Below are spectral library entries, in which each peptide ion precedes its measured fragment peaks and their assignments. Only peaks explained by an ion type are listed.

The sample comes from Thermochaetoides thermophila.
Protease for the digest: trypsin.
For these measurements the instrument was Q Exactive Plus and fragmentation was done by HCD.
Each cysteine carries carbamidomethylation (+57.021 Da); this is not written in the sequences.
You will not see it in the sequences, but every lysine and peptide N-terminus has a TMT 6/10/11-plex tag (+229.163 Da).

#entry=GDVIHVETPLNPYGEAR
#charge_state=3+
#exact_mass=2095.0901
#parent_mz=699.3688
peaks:
110.071:57 = imm. H
175.118:8 = y1
230.169:5 = intact tag
246.155:8 = y2
325.185:6 = int PLN
376.217:77 = b5^2
402.217:12 = b2
425.752:18 = b6^2
490.273:25 = b7^2
501.285:26 = b3
531.790:14 = b8-H2O^2
540.796:14 = b8^2
586.375:8 = a4
614.369:100 = b4
675.307:4 = y6-NH3
692.334:35 = y6
693.698:5 = parent-NH3^3
702.889:4 = b11^2
751.429:22 = b5
806.377:20 = y7
919.461:12 = y8
979.538:6 = b7
1016.513:69 = y9
1062.574:4 = b8-H2O
1080.587:4 = b8
1117.559:25 = y10
1228.595:6 = y11-H2O
1246.603:35 = y11
1345.673:13 = y12
$$$$
Confidence: secure

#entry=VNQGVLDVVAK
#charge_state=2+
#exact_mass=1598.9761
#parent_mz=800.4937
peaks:
230.169:100 = intact tag
301.243:26 = a1
329.238:22 = b1
376.275:64 = y1
443.280:25 = b2
447.311:40 = y2
546.381:21 = y3
571.337:19 = b3
628.361:20 = b4
645.448:45 = y4
699.434:16 = a5
727.430:31 = b5
760.476:25 = y5
791.488:25 = parent-H2O^2
791.982:51 = parent-NH3^2
840.512:14 = b6
873.562:36 = y6
955.539:62 = b7
1029.650:25 = y8
1054.609:34 = b8
1153.676:27 = b9
1224.714:18 = b10
1271.746:33 = y10
$$$$
Confidence: secure

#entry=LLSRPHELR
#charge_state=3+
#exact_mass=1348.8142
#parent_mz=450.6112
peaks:
110.071:33 = imm. H
175.118:65 = y1
230.170:91 = intact tag
288.202:93 = y2
326.181:25 = y5^2
343.253:34 = b1
350.238:32 = b4^2
417.245:22 = y3
444.936:83 = parent-NH3^3
456.337:32 = b2
467.294:26 = b6^2
495.779:29 = y8-NH3^2
531.815:67 = b7^2
554.303:33 = y4
588.361:19 = b8^2
651.356:100 = y5
682.444:28 = b4-NH3
$$$$
Confidence: secure

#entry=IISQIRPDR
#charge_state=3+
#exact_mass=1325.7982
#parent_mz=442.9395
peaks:
112.087:20 = imm. R-NH3
175.119:100 = y1
230.170:56 = intact tag
315.258:17 = a1
343.253:57 = b1
370.171:17 = y3-NH3
387.197:66 = y3
456.337:52 = b2
470.810:14 = b6^2
492.782:39 = y8^2
525.358:22 = b3-H2O
526.272:26 = y4-NH3
543.369:43 = b3
576.849:58 = b8^2
639.356:26 = y5-NH3
671.428:41 = b4
854.448:32 = y7-NH3
967.530:20 = y8-NH3
$$$$
Confidence: secure